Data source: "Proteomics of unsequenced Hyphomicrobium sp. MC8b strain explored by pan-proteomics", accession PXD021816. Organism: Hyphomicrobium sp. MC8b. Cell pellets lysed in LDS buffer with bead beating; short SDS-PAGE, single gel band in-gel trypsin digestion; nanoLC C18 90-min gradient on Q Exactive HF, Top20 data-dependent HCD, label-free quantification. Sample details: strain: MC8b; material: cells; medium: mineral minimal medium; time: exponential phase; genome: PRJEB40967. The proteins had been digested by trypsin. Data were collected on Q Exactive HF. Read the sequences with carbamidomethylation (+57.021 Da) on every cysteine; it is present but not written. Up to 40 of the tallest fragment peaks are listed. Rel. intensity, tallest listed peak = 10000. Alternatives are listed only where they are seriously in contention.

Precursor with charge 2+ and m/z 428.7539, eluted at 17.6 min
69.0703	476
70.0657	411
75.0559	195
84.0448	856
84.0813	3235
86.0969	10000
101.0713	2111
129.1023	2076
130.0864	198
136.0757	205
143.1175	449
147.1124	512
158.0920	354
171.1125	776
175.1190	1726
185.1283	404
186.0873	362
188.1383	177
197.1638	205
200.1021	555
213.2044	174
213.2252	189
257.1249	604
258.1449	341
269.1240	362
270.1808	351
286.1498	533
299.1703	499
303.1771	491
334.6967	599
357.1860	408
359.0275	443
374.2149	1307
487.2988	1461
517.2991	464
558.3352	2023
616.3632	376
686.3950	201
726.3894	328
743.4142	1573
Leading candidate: IGQALAQR
Assignment confidence: 0.99
Could also be: nothing close
Modifications: none; Calculated monoisotopic mass: 855.4926 Da; Precursor error: +0.7 ppm; Share of listed intensity explained: 71%; Bonds covered: 7 of 7; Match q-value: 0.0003; Precursor neutral mass: 855.493 Da; Residues the ladder does not order: none
Fragment matches:
69.0703	476 (n/a)
70.0657	411 (n/a)
75.0559	195 (n/a)
84.0448	856 (Imm-Q-17)
84.0813	3235 (n/a)
86.0969	10000 (Imm-L/I)
101.0713	2111 (Imm-Q)
129.1023	2076 (n/a)
130.0864	198 (n/a)
136.0757	205 (n/a)
143.1175	449 (a2)
147.1124	512 (n/a)
158.0920	354 (y1-17)
171.1125	776 (b2)
175.1190	1726 (y1)
185.1283	404 (int(AL))
186.0873	362 (int(GQ))
188.1383	177 (n/a)
197.1638	205 (n/a)
200.1021	555 (int(QA))
213.2044	174 (n/a)
213.2252	189 (n/a)
257.1249	604 (int(GQA))
258.1449	341 (n/a)
269.1240	362 (n/a)
270.1808	351 (n/a)
286.1498	533 (y2-17)
299.1703	499 (b3)
303.1771	491 (y2)
334.6967	599 (n/a)
357.1860	408 (y3-17)
359.0275	443 (n/a)
374.2149	1307 (y3)
487.2988	1461 (y4)
517.2991	464 (n/a)
558.3352	2023 (y5)
616.3632	376 (n/a)
686.3950	201 (y6)
726.3894	328 (y7-17)
743.4142	1573 (y7)